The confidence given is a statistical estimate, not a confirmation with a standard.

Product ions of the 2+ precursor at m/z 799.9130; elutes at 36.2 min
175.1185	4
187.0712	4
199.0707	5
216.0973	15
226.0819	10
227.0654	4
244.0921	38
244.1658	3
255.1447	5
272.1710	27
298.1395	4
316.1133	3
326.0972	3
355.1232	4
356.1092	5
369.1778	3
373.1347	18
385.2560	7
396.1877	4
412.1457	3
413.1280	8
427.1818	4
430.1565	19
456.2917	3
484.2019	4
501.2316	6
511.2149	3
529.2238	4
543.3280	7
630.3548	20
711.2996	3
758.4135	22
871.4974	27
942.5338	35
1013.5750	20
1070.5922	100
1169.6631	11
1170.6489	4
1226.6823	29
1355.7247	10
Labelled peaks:
* 175.1185 = y1
* 187.0712 = internal EG
* 216.0973 = a2
* 226.0819 = b2-H2O
* 227.0654 = b2-NH3
* 244.0921 = b2
* 255.1447 = y2-NH3
* 272.1710 = y2
* 316.1133 = internal EEG
* 355.1232 = b3-H2O
* 356.1092 = b3-NH3
* 373.1347 = b3
* 385.2560 = y3
* 412.1457 = b4-H2O
* 413.1280 = b4-NH3
* 430.1565 = b4
* 456.2917 = y4
* 501.2316 = a5
* 511.2149 = b5-H2O
* 529.2238 = b5
* 543.3280 = y5
* 630.3548 = y6
* 711.2996 = b8-NH3
* 758.4135 = y7
* 871.4974 = y8
* 942.5338 = y9
* 1013.5750 = y10
* 1070.5922 = y11
* 1169.6631 = y12
* 1226.6823 = y13
* 1355.7247 = y14
Likeliest peptide: NEEGVGAALQSSALPR, 99%
Chemical formula: C66H111N21O25; Calculated mass: 1597.8060 Da; Intensity explained: 94%; Observed mass: 1597.811 Da

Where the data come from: Protein digestion was performed with trypsin. Which instrument and fragmentation? Q Exactive and HCD.